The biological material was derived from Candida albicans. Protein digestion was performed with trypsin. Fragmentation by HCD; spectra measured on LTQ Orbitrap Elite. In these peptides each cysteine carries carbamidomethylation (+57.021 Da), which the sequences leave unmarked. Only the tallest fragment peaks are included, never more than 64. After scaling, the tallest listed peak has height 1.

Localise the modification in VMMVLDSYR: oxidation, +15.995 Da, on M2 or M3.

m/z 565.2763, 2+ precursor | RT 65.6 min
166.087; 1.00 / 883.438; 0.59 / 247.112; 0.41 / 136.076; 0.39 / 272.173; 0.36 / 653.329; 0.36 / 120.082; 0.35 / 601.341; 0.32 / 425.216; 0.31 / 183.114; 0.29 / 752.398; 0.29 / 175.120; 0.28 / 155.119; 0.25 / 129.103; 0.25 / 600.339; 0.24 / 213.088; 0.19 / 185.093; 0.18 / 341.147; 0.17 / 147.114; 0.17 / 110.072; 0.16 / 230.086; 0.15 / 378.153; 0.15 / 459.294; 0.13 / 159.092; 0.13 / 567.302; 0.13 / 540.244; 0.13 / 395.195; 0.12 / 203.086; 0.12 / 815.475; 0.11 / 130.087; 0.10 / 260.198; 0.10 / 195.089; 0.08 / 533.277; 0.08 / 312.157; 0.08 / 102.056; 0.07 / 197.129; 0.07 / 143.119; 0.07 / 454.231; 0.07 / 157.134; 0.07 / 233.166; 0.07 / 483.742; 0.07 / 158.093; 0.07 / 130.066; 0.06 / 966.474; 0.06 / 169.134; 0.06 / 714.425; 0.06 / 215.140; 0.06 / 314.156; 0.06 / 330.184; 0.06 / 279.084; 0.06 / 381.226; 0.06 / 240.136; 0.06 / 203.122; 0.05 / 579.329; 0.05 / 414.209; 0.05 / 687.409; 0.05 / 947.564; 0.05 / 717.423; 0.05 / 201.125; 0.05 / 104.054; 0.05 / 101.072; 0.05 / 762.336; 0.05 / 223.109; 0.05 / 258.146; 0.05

The modified residue is M2: VM[Oxidation]MVLDSYR. Modification at M2 explains b2 at 247.112 and y7 at 883.438; modification at M3 does not.

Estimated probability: 99%
Annotation: 175.120 [y1], 425.216 [y3], 540.244 [y4], 653.329 [y5], 752.398 [y6], 883.438 [y7], 247.112 [b2], 378.153 [b3], 158.093 [y1-NH3], 966.474 [y8-CH4SO], 183.114 [b2-CH4SO], 314.156 [b3-CH4SO], 533.277 [p-CH4SO(2+)], 104.054 [Imm-M], 136.076 [Imm-Y]